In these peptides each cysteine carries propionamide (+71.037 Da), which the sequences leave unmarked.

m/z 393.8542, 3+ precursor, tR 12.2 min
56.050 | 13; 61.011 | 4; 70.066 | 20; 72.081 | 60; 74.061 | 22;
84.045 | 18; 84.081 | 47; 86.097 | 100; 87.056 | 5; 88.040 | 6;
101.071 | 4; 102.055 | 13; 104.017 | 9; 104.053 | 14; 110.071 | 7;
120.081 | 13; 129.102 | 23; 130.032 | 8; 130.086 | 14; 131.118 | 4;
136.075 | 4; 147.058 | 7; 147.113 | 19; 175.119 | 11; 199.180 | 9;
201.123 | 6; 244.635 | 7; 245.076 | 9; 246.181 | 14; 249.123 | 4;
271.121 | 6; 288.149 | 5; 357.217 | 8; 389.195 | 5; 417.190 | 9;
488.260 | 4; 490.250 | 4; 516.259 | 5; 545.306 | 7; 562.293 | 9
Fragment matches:
| m/z | ion |
|---|---|
| 147.113 | y1 |
| 74.061 | y1 2+ |
| 246.181 | y2 |
| 490.250 | y4 |
| 288.149 | b2 |
| 417.190 | b3 |
| 516.259 | b4 |
| 129.102 | y1-H2O |
| 130.086 | y1-NH3 |
| 357.217 | y3-H2O |
| 271.121 | b2-NH3 |
| 389.195 | a3 |
| 488.260 | a4 |
| 72.081 | immonium V |
| 84.045 | immonium E-H2O |
| 84.081 | immonium K-NH3 |
| 88.040 | immonium D |
| 102.055 | immonium E |
| 104.053 | immonium M |
Potential peptides:
- MREVCDEVK	0.99
Molecular formula: C47H82N14O17S2 | Monoisotopic mass: 1178.5424 Da | Mass error: -1.4 ppm | Share of listed intensity explained: 53% | Bond coverage: 6 of 8 | Protein: Serine hydroxymethyltransferase, mitochondrial (SHMT2, P34897) | Position in protein: 237-245 | Precursor neutral mass: 1178.541 Da

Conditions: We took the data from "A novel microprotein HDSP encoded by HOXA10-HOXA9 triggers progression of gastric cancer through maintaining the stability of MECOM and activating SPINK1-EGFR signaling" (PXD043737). The sample was prepared from Homo sapiens. The proteins were cleaved with trypsin. These are HCD spectra acquired on Q Exactive HF.